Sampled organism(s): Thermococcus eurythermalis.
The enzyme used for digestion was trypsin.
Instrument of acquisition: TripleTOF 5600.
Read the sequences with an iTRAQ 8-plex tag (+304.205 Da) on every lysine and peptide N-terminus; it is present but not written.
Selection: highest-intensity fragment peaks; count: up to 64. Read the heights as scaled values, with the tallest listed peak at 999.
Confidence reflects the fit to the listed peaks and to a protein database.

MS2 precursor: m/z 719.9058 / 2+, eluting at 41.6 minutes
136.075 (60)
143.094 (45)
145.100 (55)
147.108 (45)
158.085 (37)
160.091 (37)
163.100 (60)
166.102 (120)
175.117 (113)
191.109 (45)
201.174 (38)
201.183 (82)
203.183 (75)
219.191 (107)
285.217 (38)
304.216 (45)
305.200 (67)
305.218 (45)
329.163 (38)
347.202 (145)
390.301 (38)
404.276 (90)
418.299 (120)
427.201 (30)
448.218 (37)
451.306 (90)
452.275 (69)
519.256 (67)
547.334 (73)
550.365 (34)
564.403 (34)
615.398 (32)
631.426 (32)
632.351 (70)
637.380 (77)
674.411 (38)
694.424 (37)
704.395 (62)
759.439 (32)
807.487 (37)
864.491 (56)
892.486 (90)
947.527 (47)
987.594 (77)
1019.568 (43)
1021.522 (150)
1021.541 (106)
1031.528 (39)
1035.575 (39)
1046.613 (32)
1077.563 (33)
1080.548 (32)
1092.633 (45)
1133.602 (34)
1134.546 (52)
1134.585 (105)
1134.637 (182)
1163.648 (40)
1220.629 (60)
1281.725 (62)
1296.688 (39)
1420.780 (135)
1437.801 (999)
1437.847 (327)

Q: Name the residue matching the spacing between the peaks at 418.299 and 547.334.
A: With a residue mass of 129.043, glutamate (E) matches the gap of 129.035.

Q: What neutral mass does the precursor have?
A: The calculation (m/z − 1.00728) × 2 returns 1437.797 Da.

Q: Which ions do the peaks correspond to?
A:
- 1021.522: y9
- 347.202: y3
- 418.299: b1
- 175.117: y1
- 892.486: y8
- 547.334: b2
- 519.256: y5
- 1092.633: b7
- 1163.648: b8
- 390.301: a1
- 807.487: b4

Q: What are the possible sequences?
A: IEFILGDATR
Confidence in the match: strong